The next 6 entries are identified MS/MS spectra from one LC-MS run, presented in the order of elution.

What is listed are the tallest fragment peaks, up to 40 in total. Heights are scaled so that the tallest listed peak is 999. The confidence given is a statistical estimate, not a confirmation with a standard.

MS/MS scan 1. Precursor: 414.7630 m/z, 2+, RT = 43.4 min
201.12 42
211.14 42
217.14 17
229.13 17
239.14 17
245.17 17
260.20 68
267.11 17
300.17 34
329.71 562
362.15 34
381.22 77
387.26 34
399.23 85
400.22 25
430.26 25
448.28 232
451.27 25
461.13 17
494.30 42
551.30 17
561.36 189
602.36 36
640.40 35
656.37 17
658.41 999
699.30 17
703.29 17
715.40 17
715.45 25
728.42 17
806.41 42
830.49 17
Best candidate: GLPISTIK
P(correct): 95%
Other candidates: n/a
Modifications: none; Calculated mass: 827.5117 Da; Error: -0.2 ppm; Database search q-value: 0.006; Observed mass: 827.511 Da; Order not fixed by the main ion series: G1-L2, S5-T6, I7-K8
Explained peaks: y6 = 658.41 | y6++ = 329.71 | y4 = 448.28 | y5 = 561.36 | int. PIST = 399.23 | y2 = 260.20 | int. LP = 211.14 | y6-H2O = 640.40 | y4-H2O = 430.26

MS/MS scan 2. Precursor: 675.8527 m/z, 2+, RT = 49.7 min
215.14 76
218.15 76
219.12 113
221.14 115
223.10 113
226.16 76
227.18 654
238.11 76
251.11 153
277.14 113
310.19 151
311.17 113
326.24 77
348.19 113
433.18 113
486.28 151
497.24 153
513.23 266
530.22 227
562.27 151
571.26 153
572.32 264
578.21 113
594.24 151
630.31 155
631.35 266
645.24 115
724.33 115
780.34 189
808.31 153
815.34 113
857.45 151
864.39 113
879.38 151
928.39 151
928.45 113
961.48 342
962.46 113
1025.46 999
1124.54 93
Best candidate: ILVPGM(+15.99)YEDVAK
P(correct): 90%
Other candidates: n/a
Modifications: oxidation on M6; Calculated mass: 1349.6901 Da; Error: +0.6 ppm; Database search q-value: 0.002; Observed mass: 1349.691 Da; Order not fixed by the main ion series: G5-V10, A11-K12
Explained peaks: y9 = 1025.46 | b2 = 227.18 | y9++ = 513.23 | y8 = 928.39 | y10 = 1124.54 | b3 = 326.24 | y2 = 218.15

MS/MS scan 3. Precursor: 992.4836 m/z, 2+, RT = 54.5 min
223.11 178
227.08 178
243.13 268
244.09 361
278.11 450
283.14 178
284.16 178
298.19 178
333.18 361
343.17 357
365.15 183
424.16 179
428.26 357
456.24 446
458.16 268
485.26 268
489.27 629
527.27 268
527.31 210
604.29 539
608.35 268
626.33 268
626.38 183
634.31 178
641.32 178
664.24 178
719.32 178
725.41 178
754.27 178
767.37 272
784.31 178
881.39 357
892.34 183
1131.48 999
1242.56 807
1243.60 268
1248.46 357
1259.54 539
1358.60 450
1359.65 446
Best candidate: AVVGGELVQSYNYDGVDAK
P(correct): 90%
Other candidates: n/a
Modifications: none; Calculated mass: 1982.9585 Da; Error: -3.0 ppm; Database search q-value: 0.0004; Observed mass: 1982.953 Da; Order not fixed by the main ion series: A1-L7, S10-Y11, N12-Y13, D14-V16, D17-K19
Explained peaks: y10 = 1131.48 | y6 = 604.29 | y11 = 1259.54 | y12 = 1358.60 | int. GGE = 244.09 | y3 = 333.18 | y8 = 881.39 | b7 = 626.33 | b8 = 725.41

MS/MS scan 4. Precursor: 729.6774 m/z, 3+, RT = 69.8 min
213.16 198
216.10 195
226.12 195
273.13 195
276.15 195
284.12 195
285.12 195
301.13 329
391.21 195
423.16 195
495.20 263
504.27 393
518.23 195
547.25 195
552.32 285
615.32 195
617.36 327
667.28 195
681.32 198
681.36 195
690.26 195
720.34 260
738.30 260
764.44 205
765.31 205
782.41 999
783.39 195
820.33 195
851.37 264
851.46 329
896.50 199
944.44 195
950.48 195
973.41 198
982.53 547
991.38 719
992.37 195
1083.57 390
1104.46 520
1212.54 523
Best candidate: YHSSQSGDELTSLTEYLTR
P(correct): 90%
Other candidates: n/a
Modifications: none; Calculated mass: 2186.0128 Da; Error: -1.1 ppm; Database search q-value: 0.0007; Observed mass: 2186.010 Da; Order not fixed by the main ion series: Y1-H2, S3-E9, S12-L13, Y16-R19
Explained peaks: y6 = 782.41 | b9 = 991.38 | y8 = 982.53 | b10 = 1104.46 | y9 = 1083.57 | b2 = 301.13 | y4 = 552.32 | b8-NH3++ = 423.16 | y5 = 681.36

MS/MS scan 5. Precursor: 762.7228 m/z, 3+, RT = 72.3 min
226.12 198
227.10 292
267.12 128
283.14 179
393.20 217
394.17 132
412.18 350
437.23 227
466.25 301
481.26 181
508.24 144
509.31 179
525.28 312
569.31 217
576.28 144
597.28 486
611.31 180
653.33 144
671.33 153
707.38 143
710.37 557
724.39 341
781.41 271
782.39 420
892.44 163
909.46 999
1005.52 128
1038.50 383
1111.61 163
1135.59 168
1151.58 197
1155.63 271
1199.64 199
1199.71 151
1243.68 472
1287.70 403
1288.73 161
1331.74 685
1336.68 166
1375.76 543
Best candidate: SQGPQLIPEGQLEQALMYQR
P(correct): 99%
Other candidates: n/a
Modifications: none; Calculated mass: 2285.1474 Da; Error: -0.4 ppm; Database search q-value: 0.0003; Observed mass: 2285.147 Da; Order not fixed by the main ion series: S1-L6, P8-E9, G10-Q11, Y18-R20
Explained peaks: y7 = 909.46 | y5 = 710.37 | y4 = 597.28 | y8 = 1038.50 | int. PEGQ = 412.18 | b7 = 724.39 | y3 = 466.25 | y6 = 781.41 | y9 = 1151.58 | b6 = 611.31 | b11 = 1135.59 | y11 = 1336.68 | y7-NH3 = 892.44 | b7-NH3 = 707.38

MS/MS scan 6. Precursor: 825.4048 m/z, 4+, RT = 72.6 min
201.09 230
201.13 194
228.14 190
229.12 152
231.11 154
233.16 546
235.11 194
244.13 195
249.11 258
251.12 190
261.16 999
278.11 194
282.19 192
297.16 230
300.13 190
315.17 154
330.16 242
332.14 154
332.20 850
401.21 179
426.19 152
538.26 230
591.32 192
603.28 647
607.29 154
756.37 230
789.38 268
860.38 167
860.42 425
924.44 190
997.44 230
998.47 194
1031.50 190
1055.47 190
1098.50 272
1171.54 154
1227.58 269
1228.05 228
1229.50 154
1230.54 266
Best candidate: LFALAESLGGYESLAEHPAIMTHASVPESDR
P(correct): 90%
Other candidates: n/a
Modifications: none; Calculated mass: 3297.5976 Da; Error: -2.3 ppm; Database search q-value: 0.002; Observed mass: 3297.590 Da; Order not fixed by the main ion series: L1-F2, L4-L8, G9-L14, A15-M21, T22-H23, S25-V26, P27-R31
Explained peaks: b2 = 261.16 | b3 = 332.20 | y5 = 603.28 | a2 = 233.16 | y8 = 860.42 | y10 = 1098.50 | y23++ = 1227.58 | y7 = 789.38 | int. AE = 201.09 | int. SL = 201.13 | y17++ = 924.44

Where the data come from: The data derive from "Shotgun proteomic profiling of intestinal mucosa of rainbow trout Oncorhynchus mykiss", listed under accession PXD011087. This one is from Oncorhynchus mykiss. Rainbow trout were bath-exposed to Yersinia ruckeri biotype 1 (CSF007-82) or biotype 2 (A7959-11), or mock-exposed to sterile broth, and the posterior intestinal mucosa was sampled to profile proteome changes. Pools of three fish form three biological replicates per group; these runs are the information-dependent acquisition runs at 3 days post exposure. Digestion enzyme: trypsin. Instrument for these spectra: TripleTOF 5600.